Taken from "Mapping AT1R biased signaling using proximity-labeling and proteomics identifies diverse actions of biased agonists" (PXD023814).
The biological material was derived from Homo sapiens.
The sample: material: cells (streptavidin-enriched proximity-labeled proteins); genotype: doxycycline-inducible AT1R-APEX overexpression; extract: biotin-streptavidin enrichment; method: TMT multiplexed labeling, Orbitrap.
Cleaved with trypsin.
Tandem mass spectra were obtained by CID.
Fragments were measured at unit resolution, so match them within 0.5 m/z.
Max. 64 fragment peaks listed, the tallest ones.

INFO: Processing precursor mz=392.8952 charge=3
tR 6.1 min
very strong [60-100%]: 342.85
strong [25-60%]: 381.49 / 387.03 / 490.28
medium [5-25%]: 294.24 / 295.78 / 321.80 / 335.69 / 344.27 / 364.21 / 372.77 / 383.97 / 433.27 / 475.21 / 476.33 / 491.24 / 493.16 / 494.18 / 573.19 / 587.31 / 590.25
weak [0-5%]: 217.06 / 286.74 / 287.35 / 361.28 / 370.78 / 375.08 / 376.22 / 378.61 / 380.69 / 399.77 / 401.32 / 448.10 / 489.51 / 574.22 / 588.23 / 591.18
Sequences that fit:
#1 QHLNPPGGK[+229.1629] - secure
Calculated monoisotopic mass: 1175.6614 Da
Precursor mass error: +2.0 ppm
Matched intensity: 75%
Protein: Jupiter microtubule associated homolog 2 (JPT2, Q9H910)
Position in protein: 82-90
Organism: Homo sapiens
Order not fixed by the main ion series: Q1-L3
Identified fragments: 376.22 (y1 +K[+229.1629]) | 433.27 (y2 +G) | 217.06 (y2^2) | 490.28 (y3 +G) | 587.31 (y4 +P) | 294.24 (y4^2) | 342.85 (y5^2 +P) | 399.77 (y6^2 +N) | 493.16 (b4) | 590.25 (b5 +P) | 295.78 (b5^2) | 344.27 (b6^2 +P) | 372.77 (b7^2 +G) | 475.21 (b4-H2O) | 573.19 (b5-NH3) | 387.03 (prec-H2O^3) | 491.24 (y3 13C) | 494.18 (b4 13C) | 574.22 (b5-NH3 13C) | 588.23 (y4 13C) | 591.18 (b5 13C)